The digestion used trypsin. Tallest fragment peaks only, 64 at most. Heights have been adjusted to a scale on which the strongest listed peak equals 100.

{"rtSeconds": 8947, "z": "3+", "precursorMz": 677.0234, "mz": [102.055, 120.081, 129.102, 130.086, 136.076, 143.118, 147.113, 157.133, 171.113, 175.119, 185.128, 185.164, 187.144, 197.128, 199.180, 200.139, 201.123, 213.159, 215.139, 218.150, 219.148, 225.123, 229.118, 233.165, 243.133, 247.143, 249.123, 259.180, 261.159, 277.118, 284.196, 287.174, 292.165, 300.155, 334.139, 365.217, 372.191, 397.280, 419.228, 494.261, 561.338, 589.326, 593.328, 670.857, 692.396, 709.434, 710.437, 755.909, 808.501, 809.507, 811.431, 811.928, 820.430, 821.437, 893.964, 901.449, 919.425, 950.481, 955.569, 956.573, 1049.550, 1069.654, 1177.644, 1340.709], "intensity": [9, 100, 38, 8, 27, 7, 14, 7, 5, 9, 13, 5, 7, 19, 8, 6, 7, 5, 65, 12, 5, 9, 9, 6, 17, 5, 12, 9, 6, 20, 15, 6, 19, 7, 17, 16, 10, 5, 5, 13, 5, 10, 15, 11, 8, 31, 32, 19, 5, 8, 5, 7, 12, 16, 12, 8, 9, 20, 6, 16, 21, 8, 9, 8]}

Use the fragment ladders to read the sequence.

For the precursor at m/z 677.0234 in charge state 3+, the neutral mass is 2028.048 Da.

The y ladder begins at 19.018 (water plus a proton) and is read from the C-terminus:
y1 147.113: +128.095 = K
y2 218.150: +71.037 = A
y3 365.217: +147.067 = F
y4 494.261: +129.044 = E
y5 593.328: +99.067 = V
y6 692.396: +99.068 = V
y7 821.437: +129.041 = E
y8 950.481: +129.044 = E
y9 1049.550: +99.069 = V
y10 1177.644: +128.094 = K
y11 1340.709: +163.065 = Y
Taking the last y ion from MH+ leaves 688.35 = an unread stretch

Partial sequence: <gap 688.35>YKVEEVVEFAK.

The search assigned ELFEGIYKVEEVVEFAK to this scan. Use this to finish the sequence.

688.35: ELFEGI, 688.343 by calculation
Its calculated mass is 2028.046 Da, and the precursor gives 2028.048.

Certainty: near certain
Matched peaks: a1 at 102.055; imm. F at 120.081; y1-H2O at 129.102; y1-NH3 at 130.086; imm. Y at 136.076; internal GI-CO at 143.118; y1 at 147.113; internal GI at 171.113; y2-H2O at 200.139; y2-NH3 at 201.123; a2 at 215.139; y2 at 218.150; b2-H2O at 225.123; internal VE at 229.118; internal LF-CO at 233.165; b2 at 243.133; internal FE-CO at 249.123; internal LF at 261.159; internal FE at 277.118; internal YK at 292.165; internal EGI at 300.155; internal FEG at 334.139; y3 at 365.217; b3-H2O at 372.191; y4 at 494.261; y10^2 at 589.326; y5 at 593.328; y11^2 at 670.857; y6 at 692.396; y13^2 at 755.909; y14-H2O^2 at 811.431; y14-H2O^2 M+1 at 811.928; y14^2 at 820.430; y7 at 821.437; y15^2 at 893.964; y8 at 950.481; y9 at 1049.550; y10 at 1177.644; y11 at 1340.709